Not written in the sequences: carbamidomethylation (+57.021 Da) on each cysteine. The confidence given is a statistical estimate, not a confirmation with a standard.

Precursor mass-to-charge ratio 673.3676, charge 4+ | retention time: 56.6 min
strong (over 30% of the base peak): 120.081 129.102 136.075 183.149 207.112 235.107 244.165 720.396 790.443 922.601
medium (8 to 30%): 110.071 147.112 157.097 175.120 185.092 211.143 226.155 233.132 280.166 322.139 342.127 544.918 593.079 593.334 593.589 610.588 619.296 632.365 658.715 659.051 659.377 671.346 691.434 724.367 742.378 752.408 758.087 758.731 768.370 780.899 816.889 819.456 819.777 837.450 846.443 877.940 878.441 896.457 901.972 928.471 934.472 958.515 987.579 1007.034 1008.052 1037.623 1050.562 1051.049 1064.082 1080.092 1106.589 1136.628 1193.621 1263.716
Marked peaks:
147.11  y_1
244.17  y_2
922.60  y_8
1037.62  y_9
1263.72  y_11
632.37  y_11++
1008.05  y_18++
1080.09  y_20++
720.40  y_20+++
1136.63  y_21++
758.09  y_21+++
790.44  y_22+++
593.08  y_22++++
819.46  y_23+++
235.11  b_2
322.14  b_3
129.10  y_1-H2O
226.16  y_2-H2O
207.11  a_2
157.10  int(SP-CO)
183.15  int(PL-CO)
185.09  int(SP)
211.14  int(PL)
342.13  int(PED)
136.08  imm Y
593.33  y_22++++ M+1
593.59  y_22++++ M+2
Potential peptides:
* AYSPLGSPDRPSAKPEDPLLLEIPK: very likely, 90%
Modifications: none
Molecular formula: C122H196N30O38
Theoretical neutral mass: 2689.4327 Da
Mass error: +3.2 ppm
Share of listed intensity explained: 63%
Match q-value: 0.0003
Protein match: aldose reductase (Akr1b10, Q8BIV6)
Residues: 209-233
Peptide ends: one end was not made by the enzyme

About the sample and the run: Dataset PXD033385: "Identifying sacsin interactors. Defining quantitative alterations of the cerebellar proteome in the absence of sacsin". The study covers Homo sapiens and Mus musculus. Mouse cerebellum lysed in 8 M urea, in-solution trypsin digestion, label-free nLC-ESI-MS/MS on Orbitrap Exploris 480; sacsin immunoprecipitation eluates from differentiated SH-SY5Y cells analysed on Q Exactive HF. Recorded for this sample: strain: C57BL/6; material: cerebellum; genotype: Sacs knockout; extract: whole tissue lysate (8 M urea); method: Orbitrap Exploris 480. The sample was digested using trypsin. The experiment used HCD for fragmentation.